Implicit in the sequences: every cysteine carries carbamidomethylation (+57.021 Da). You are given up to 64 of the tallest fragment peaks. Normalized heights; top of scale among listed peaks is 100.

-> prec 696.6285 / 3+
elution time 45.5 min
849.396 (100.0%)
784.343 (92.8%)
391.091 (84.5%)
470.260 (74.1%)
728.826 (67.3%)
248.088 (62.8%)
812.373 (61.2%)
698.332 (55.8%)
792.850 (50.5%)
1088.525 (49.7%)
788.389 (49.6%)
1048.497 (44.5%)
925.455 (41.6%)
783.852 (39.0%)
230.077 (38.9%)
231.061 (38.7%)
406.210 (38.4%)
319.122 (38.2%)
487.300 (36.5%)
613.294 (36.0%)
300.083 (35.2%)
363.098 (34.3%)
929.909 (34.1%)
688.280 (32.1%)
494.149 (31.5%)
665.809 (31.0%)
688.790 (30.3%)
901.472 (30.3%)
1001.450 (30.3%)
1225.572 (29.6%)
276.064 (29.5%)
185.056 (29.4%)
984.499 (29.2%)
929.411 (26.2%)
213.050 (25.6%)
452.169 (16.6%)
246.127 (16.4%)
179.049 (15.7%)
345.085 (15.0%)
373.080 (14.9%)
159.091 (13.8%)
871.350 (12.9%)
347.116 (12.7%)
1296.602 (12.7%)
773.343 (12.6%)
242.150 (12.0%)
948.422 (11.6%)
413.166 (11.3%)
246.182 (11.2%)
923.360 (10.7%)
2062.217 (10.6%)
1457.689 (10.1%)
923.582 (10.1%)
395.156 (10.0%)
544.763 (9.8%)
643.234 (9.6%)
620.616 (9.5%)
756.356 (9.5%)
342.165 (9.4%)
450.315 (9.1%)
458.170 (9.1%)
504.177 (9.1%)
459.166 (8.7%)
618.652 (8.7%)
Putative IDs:
- DN[+0.9840]CIQCAHYIDGPHCVK 99%
Modified residues: deamidation on N2
Molecular formula: C86H130N26O29S3
Calculated mass: 2086.8659 Da
Precursor mass error: -1.1 ppm
Bonds covered: 11 of 16
Protein: Epidermal growth factor receptor (EGFR, P00533)
Species: Homo sapiens
Measured neutral mass: 2086.864 Da
Marked peaks:
m/z 213.05: b2-H2O
m/z 231.06: b2
m/z 242.15: int. IQ
m/z 246.18: y2
m/z 276.06: int. N[+0.9840]C
m/z 363.10: a3
m/z 373.08: b3-H2O
m/z 391.09: b3
m/z 406.21: y3
m/z 452.17: int. GPHC
m/z 504.18: b4
m/z 544.76: y9 2+
m/z 613.29: y10 2+
m/z 728.83: y12 2+
m/z 783.85: y13-H2O 2+
m/z 784.34: y13-NH3 2+
m/z 792.85: y13 2+
m/z 812.37: y7
m/z 849.40: y14 2+
m/z 925.46: y8
m/z 929.41: y15 2+
m/z 929.91: y15 2+ M+1
m/z 1088.53: y9
m/z 1225.57: y10
m/z 1296.60: y11

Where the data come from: The sample derives from Homo sapiens. Conditions of this sample: material: cells; genotype: EGFR S1039A; extract: EGFR immunoprecipitate; method: AP-MS, Q Exactive. For these spectra the fragmentation method was HCD.